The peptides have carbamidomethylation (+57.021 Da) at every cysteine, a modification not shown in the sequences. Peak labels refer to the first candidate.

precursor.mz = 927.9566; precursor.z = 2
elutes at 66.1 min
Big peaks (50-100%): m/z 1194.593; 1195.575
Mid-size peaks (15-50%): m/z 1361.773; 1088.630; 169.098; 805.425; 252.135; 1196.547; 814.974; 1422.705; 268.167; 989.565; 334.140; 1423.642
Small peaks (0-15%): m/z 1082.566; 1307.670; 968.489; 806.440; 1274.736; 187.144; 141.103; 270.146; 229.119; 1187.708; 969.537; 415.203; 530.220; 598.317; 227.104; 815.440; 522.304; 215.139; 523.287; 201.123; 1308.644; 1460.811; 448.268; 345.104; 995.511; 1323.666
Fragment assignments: y7+ 805.425; y8+ +Y 968.489; y10+ +PE 1194.593; y11+ +L 1307.670; y12+ +D 1422.705; b3+ +EGF 334.140; b4-H2O+ 415.203; b5-H2O+ 530.220
Proposed sequence: EGFVDLPEYPFGLESR (90%)
Modified residues: none
Monoisotopic mass: 1853.8836 Da
Intensity explained: 29%
Cleavages seen: 6 of 15
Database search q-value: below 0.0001
Taxon: Homo sapiens
Precursor neutral mass: 1853.899 Da

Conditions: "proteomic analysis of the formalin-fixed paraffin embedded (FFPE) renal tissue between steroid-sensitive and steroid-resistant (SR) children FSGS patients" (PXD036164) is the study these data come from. The sample comes from Homo sapiens. The sample: material: kidney biopsy, formalin-fixed paraffin-embedded; clinical group: focal segmental glomerulosclerosis (children). The peptides come from proteins digested with trypsin. Instrument: Q Exactive HF, HCD.